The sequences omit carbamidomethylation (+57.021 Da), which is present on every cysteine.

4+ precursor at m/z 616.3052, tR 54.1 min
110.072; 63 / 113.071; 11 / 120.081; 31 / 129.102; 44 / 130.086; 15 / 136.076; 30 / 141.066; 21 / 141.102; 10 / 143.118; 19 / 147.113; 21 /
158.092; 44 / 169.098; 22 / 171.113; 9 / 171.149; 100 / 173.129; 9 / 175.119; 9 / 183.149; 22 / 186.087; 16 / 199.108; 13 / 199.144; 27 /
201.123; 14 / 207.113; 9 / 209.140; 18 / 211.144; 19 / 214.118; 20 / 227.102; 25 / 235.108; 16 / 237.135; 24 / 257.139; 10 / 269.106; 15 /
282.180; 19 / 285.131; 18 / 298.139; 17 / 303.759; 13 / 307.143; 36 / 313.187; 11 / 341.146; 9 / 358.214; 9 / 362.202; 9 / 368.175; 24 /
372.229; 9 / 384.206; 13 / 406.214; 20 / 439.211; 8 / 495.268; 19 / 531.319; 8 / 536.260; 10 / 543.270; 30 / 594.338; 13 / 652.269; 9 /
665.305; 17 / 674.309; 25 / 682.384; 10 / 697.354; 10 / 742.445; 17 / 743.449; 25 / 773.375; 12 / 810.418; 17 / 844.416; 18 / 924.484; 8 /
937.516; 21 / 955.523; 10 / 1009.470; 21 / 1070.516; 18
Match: VVNAPIFHVNADDPEAVMHVCK
Est. probability: 90%
Molecular formula: C108H168N30O32S2
Mass error: +1.4 ppm
Cleavages seen: 10 of 21
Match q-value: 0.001
Species: Drosophila melanogaster
Precursor neutral mass: 2461.192 Da
Assignments: 147.113 -> y1; 307.143 -> y2; 406.214 -> y3; 543.270 -> y4; 674.309 -> y5; 773.375 -> y6; 844.416 -> y7; 1070.516 -> y9; 199.144 -> b2; 313.187 -> b3; 129.102 -> y1-H2O; 130.086 -> y1-NH3; 171.149 -> a2; 282.180 -> internal-API; 298.139 -> internal-PEA; 358.214 -> internal-PIF; 368.175 -> internal-VMH; 439.211 -> internal-AVMH; 495.268 -> internal-PIFH; 594.338 -> internal-PIFHV; 665.305 -> internal-PEAVMH; 110.072 -> imm. H; 120.081 -> imm. F

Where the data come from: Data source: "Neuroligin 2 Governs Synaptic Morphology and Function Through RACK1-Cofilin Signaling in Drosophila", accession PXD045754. Sample origin: Drosophila melanogaster. The sample: extract: affinity pull-down. The digesting enzyme was trypsin. Which instrument and fragmentation? Q Exactive and HCD.